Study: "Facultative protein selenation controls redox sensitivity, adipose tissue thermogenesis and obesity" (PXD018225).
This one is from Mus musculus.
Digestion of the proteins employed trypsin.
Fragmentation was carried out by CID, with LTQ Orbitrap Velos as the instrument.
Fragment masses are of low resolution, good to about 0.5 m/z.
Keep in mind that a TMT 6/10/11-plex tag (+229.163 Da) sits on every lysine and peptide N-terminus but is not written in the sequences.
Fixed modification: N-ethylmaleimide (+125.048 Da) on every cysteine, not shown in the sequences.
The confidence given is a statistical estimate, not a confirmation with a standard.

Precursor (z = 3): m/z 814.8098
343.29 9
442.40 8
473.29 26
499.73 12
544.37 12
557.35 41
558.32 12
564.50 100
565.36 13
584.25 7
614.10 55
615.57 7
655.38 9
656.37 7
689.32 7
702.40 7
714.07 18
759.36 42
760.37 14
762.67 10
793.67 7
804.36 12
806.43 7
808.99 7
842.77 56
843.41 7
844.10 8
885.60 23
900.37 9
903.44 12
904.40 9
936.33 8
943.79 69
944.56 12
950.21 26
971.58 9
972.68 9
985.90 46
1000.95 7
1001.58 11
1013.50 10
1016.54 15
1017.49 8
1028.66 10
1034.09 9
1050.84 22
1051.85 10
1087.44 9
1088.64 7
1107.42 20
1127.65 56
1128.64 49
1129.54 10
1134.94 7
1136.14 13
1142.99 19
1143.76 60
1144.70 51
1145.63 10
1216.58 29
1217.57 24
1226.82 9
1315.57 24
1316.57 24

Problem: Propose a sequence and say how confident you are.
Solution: {"LVDSDGSLAEVPKEAPK": "99%"}

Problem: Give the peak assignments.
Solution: [(343.29, "b1"), (442.40, "b2"), (473.29, "y2"), (499.73, "b8-H2O++"), (544.37, "y3"), (557.35, "b3"), (558.32, "b3 M+1"), (564.50, "y6++"), (614.10, "y7++"), (655.38, "y4-H2O"), (714.07, "y9++"), (759.36, "b5"), (760.37, "b5 M+1"), (808.99, "precursor-H2O+++"), (842.77, "y12++"), (885.60, "b13++"), (900.37, "y13++"), (903.44, "b7"), (904.40, "b7 M+1"), (943.79, "y14++"), (950.21, "b14++"), (985.90, "b15++"), (1000.95, "y15++"), (1016.54, "b8"), (1017.49, "b8 M+1"), (1034.09, "b16++"), (1050.84, "y16++"), (1087.44, "b9"), (1127.65, "y6"), (1128.64, "y6 M+1"), (1216.58, "b10"), (1217.57, "b10 M+1"), (1226.82, "y7"), (1315.57, "b11"), (1316.57, "b11 M+1")]

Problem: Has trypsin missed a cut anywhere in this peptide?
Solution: Yes; the enzyme missed 1, after K13.

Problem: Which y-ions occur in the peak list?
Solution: y2, y3, y6, y7, y9, y12, y13, y14, y15 and y16.